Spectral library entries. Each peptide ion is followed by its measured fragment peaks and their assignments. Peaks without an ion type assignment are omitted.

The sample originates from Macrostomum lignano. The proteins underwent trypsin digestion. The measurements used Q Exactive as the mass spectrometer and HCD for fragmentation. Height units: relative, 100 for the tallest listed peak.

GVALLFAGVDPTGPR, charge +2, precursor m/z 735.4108
120.081 15 imm F
129.102 19 a(2)
155.082 3 int(GP)
157.097 18 b(2)
157.134 6 int(AL-CO)
159.077 2 int(TG)
175.119 4 y(1)
185.129 7 int(AL)
199.181 3 int(LL-CO)
227.176 4 int(LL)
228.135 52 b(3)
233.165 4 int(LF-CO)
255.145 3 y(2)-NH3
261.160 3 int(LF)
276.135 2 int(FAG)
284.197 2 int(VAL)
298.212 5 int(ALL)
312.167 3 y(3)-NH3
313.223 12 a(4)
329.193 2 y(3)
341.219 21 b(4)
375.202 3 int(FAGV)
389.219 2 int(LFAG)
426.307 5 a(5)
454.301 3 b(5)
510.268 6 y(5)-NH3
527.294 100 y(5)
642.322 7 y(6)
741.391 4 y(7)
798.412 27 y(8)
869.449 28 y(9)
999.490 2 y(10)-NH3
1016.517 35 y(10)
1129.602 13 y(11)
Chance of being right: 0.99

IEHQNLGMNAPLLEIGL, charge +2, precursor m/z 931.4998
104.053 23 imm M
110.072 62 imm H
171.113 34 y(2)-H2O
189.124 45 y(2)
215.139 57 a(2)
243.134 82 b(2)
302.208 28 y(3)
324.228 50 int(PLL)
356.218 20 int(LLE)
453.272 89 int(PLLE)
508.254 19 b(4)
519.245 21 b(9) 2+
546.251 23 b(10)-NH3 2+
554.764 59 b(10) 2+
603.290 36 b(11) 2+
622.293 29 b(5)
659.835 23 b(12) 2+
735.379 38 b(6)
792.401 21 b(7)
923.442 25 b(8)
1037.481 38 b(9)
1091.494 18 b(10)-NH3
1108.523 100 b(10)
1318.660 31 b(12)
Chance of being right: 0.99